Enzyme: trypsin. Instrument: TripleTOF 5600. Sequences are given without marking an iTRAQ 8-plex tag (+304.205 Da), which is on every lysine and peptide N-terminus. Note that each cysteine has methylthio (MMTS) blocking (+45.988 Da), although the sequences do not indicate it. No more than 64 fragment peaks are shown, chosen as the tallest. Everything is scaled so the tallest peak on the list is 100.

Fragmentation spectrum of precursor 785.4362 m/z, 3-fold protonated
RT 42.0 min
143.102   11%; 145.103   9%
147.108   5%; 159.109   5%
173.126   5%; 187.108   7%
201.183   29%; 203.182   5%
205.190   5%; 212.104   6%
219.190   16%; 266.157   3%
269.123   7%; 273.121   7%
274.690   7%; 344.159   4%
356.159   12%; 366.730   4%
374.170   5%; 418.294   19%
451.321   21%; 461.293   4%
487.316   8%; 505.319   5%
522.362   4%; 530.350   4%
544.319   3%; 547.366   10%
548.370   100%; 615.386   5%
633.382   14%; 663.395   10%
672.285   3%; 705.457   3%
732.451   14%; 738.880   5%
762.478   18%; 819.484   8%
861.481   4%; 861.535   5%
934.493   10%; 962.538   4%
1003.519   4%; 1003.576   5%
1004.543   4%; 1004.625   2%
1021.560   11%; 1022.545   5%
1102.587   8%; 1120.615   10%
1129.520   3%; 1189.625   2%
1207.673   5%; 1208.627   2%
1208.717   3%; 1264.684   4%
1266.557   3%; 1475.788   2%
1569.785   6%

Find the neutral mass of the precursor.
2353.287 Da, where the mass equals 3 times (m/z − 1.00728).

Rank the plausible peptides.
LSQVSDSVSGQTVVDPK (confidence 99%)

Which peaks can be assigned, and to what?
451.321 is y1; 548.370 is y2; 274.690 is y2++; 663.395 is y3; 762.478 is y4; 861.535 is y5; 861.481 is y14++; 418.294 is b1; 633.382 is b3; 732.451 is b4; 819.484 is b5; 1021.560 is b7; 1120.615 is b8; 1264.684 is b10; 487.316 is b2-H2O; 615.386 is b3-H2O; 1003.519 is b7-H2O; 1102.587 is b8-H2O; 1189.625 is b9-H2O; 1475.788 is b12-H2O; 187.108 is VS internal; 273.121 is SGQ internal; 374.170 is SGQT internal

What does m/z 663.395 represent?
The signal at m/z 663.395 is annotated y3: the last 3 residues (DPK), charge 1+.

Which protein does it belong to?
Pre-mRNA-processing factor 6 (PRPF6, O94906), residues 255 to 271.

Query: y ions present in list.
y1, y2, y3, y4, y5 and y14.

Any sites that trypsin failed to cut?
No.